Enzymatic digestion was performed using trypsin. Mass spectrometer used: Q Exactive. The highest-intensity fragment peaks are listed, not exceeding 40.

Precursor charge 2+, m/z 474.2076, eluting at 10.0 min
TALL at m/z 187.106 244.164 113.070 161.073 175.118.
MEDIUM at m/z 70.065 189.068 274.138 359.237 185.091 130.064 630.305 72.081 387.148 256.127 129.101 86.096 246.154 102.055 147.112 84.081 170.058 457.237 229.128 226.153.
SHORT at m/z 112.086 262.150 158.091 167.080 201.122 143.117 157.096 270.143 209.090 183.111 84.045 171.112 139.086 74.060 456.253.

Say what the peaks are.
- y1+, 147.112
- y2+, 244.164
- y6+, 630.305
- b2+, 189.068
- y1-H2O+, 129.101
- y2-H2O+, 226.153
- a2+, 161.073
- int PSSD, 387.148
- immonium P, 70.065
- immonium E-H2O, 84.045
- immonium K-NH3, 84.081
- immonium E, 102.055

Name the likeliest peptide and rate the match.
- GMEPSSDPK, 0.98

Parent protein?
Uncharacterized protein (NITMOv2_1154, A0A0K2G9G9), residues 59 to 67.